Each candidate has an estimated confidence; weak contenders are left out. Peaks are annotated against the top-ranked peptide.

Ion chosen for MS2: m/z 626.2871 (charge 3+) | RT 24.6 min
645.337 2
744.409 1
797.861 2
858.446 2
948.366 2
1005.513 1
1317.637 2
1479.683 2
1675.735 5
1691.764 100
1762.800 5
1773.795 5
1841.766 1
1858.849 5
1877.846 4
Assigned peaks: y6 645.34 | y7 744.41 | y8 858.45 | y9 1005.51 | y12 1479.68 | y13(2+) 797.86 | y14 1691.76 | y15 1762.80
Assignment: NAPDYC(pam)HFNVDNAIGR (70%)
Precursor neutral mass: 1875.839 Da

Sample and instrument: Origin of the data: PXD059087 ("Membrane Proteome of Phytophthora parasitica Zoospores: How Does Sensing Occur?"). Sample species: Phytophthora nicotianae. Sample conditions: material: zoospore flagella membrane fraction; time: zoospore stage; medium: V8 liquid medium, then 2% water agar for 7 days, zoospores released in water; extract: membrane-enriched (Mem-PER), SDS-PAGE gel band in-gel tryptic digest. The digesting enzyme was trypsin. The data come from timsTOF Pro.